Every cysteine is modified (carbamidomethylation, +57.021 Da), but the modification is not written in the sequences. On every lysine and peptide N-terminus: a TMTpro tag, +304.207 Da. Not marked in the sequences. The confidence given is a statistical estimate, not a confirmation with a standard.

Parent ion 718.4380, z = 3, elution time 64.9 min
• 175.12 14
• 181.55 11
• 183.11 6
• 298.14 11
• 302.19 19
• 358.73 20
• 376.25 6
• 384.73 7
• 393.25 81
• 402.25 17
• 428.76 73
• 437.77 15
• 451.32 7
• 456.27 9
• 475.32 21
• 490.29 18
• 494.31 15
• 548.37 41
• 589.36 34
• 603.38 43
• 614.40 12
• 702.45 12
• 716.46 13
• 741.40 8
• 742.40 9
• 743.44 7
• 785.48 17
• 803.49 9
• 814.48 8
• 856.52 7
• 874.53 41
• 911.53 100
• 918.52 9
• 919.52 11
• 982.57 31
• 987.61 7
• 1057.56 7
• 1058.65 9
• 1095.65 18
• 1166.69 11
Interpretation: GLQLSALALAPAEVQVLR (prob. 0.99)
Mods: only the fixed ones
Elemental formula: C91[13C]7H170N24[15N]2O27
Calculated mass: 2152.2904 Da
Precursor error: +0.8 ppm
Bond coverage: 13 of 17
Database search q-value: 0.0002
From protein: Metal transporter CNNM3 (Cnnm3, Q32NY4)
Residues: 159-176
Taxon: Mus musculus
Precursor neutral mass: 2152.292 Da
Marked peaks: [(175.12, "y1"), (614.40, "y5"), (743.44, "y6"), (814.48, "y7"), (911.53, "y8"), (456.27, "y8++"), (982.57, "y9"), (1095.65, "y10"), (1166.69, "y11"), (475.32, "b2"), (603.38, "b3"), (716.46, "b4"), (803.49, "b5"), (874.53, "b6"), (987.61, "b7"), (1058.65, "b8"), (785.48, "b5-H2O"), (856.52, "b6-H2O"), (298.14, "internal PAE")]

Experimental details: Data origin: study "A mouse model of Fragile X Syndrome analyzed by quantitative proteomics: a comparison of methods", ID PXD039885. The sample under study is from Mus musculus. Sample details: material: cerebellum; tmt mix: wild type and Fmr1 knockout. Proteins were cut into peptides with trypsin. The instrument in this experiment was Orbitrap Eclipse; ions were fragmented by HCD.